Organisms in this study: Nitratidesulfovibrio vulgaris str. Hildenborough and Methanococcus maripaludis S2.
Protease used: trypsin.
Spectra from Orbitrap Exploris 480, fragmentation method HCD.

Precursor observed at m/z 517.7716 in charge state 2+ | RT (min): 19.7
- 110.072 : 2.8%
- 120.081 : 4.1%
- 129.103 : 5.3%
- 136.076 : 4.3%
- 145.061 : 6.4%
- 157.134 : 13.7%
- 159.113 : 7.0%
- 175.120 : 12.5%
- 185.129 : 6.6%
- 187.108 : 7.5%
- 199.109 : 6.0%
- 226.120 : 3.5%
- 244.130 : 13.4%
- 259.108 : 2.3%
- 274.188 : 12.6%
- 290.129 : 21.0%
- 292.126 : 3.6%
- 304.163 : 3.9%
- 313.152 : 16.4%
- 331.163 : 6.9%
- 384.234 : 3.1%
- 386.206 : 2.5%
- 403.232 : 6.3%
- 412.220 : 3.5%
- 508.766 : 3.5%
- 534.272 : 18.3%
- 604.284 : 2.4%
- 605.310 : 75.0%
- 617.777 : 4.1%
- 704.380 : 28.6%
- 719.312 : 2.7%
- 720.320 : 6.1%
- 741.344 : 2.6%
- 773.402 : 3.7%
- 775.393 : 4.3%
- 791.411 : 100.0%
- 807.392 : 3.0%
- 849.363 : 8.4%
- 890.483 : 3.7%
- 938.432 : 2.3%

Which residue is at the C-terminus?
R, that is, arginine.

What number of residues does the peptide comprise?
Residue count: 10.

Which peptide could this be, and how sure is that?
1. SGVSVAMVER, 0.99

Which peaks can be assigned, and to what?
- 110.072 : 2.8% ?
- 120.081 : 4.1% ?
- 129.103 : 5.3% ?
- 136.076 : 4.3% ?
- 145.061 : 6.4% b2
- 157.134 : 13.7% ?
- 159.113 : 7.0% int(VS-CO)
- 175.120 : 12.5% y1
- 185.129 : 6.6% ?
- 187.108 : 7.5% int(VS)
- 199.109 : 6.0% ?
- 226.120 : 3.5% b3-H2O
- 244.130 : 13.4% b3
- 259.108 : 2.3% ?
- 274.188 : 12.6% ?
- 290.129 : 21.0% ?
- 292.126 : 3.6% ?
- 304.163 : 3.9% y2
- 313.152 : 16.4% b4-H2O
- 331.163 : 6.9% b4
- 384.234 : 3.1% ?
- 386.206 : 2.5% y3-NH3
- 403.232 : 6.3% y3
- 412.220 : 3.5% b5-H2O
- 508.766 : 3.5% prec-H2O++
- 534.272 : 18.3% y4
- 604.284 : 2.4% ?
- 605.310 : 75.0% y5
- 617.777 : 4.1% ?
- 704.380 : 28.6% y6
- 719.312 : 2.7% ?
- 720.320 : 6.1% ?
- 741.344 : 2.6% ?
- 773.402 : 3.7% y7-H2O
- 775.393 : 4.3% ?
- 791.411 : 100.0% y7
- 807.392 : 3.0% ?
- 849.363 : 8.4% ?
- 890.483 : 3.7% y8
- 938.432 : 2.3% ?

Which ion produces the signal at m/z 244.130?
What appears at m/z 244.130 is b3, namely the first 3 residues (SGV), charge 1+.

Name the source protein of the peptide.
Thioredoxin-disulfide reductase (trxB-2, Q72B02, Nitratidesulfovibrio vulgaris), residues 25 to 34.

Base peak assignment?
At m/z 791.411 the ion is y7, which denotes the last 7 residues (SVAMVER), charge 1+.

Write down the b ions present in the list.
b2, b3 and b4.